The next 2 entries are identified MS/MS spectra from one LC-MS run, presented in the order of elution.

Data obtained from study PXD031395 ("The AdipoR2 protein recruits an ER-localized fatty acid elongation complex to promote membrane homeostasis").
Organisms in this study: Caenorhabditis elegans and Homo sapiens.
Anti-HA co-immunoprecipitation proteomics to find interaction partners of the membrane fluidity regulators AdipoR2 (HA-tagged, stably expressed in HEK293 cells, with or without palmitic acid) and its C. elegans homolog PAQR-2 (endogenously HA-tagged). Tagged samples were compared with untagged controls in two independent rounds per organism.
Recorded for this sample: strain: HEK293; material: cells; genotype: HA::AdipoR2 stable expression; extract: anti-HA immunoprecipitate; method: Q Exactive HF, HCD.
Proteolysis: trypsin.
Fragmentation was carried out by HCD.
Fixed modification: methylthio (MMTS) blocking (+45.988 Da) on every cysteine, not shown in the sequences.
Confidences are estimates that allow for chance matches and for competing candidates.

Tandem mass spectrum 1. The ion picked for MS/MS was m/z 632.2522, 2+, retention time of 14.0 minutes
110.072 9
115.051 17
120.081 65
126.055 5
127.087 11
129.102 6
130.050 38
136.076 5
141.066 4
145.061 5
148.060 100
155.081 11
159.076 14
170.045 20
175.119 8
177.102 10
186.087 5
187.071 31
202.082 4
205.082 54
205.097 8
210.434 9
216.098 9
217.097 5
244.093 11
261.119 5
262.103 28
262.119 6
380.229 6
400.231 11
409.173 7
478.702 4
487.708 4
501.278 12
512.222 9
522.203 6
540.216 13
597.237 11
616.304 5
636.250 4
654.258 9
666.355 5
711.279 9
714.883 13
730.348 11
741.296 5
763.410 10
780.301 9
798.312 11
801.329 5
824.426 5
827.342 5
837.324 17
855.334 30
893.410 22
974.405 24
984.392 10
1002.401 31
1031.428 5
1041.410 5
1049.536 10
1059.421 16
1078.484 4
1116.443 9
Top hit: GGSGGSHGGGSGFGGE
Probability correct: 99%
Intensity explained: 71%
Source protein: Keratin, type I cytoskeletal 9 (KRT9, P35527)
Protein positions: 580-595
Measured neutral mass: 1262.490 Da
Fragment ions:
ion	m/z
y1	148.060
immonium F	120.081
y2	205.082
y1-H2O	130.050
b13	1002.401
y2-H2O	187.071
b12	855.334
y3	262.103
a13	974.405
b2	115.051
b12-H2O	837.324
b14	1059.421
b7	540.216
b8	597.237
b11	798.312
y3-H2O	244.093
b13-H2O	984.392
internal GF-CO	177.102
b9	654.258
b15	1116.443
b10	711.279
b11-H2O	780.301
immonium H	110.072
a7	512.222
internal GF	205.097
y4	409.173
internal GFG	262.119
b7-H2O	522.203
a12	827.342
b14-H2O	1041.410
internal GS	145.061
a14	1031.428
b9-H2O	636.250
b3	202.082

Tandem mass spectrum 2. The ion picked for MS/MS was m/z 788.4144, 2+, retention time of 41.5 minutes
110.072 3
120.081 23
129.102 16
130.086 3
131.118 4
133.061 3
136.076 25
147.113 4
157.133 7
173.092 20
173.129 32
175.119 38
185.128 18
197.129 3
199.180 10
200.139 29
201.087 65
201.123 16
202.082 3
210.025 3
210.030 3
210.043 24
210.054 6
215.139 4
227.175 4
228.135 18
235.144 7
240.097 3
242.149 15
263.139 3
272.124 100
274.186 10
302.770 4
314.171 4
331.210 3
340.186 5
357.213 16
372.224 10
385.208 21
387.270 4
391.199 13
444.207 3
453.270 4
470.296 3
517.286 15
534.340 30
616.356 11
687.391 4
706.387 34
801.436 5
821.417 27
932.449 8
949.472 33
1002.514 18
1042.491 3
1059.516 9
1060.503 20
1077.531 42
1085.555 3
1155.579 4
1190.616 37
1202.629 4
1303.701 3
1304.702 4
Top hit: AEALLQQN[+0.9840]GDFLVR as its M+1 isotope
Probability correct: 90%
Intensity explained: 65%
Source protein: SH2 domain-containing protein 3A (SH2D3A, Q9BRG2)
Protein positions: 25-38
Measured neutral mass: 1574.814 Da (M+1 peak)
Fragment ions:
ion	m/z
b3	272.124
b2	201.087
y9	1077.531
y1	175.119
y10	1190.616
y6	706.387
y8	949.472
y4	534.340
y7	821.417
immonium F	120.081
b4	385.208
a2	173.092
y9-NH3	1060.503
internal AL	185.128
a4	357.213
internal LQ	242.149
internal LL-CO	199.180
y2	274.186
y9-H2O	1059.516
y8-NH3	932.449
internal AL-CO	157.133
y11 iso1	1304.702
internal EAL	314.171
internal LL	227.175
y3	387.270
y11	1303.701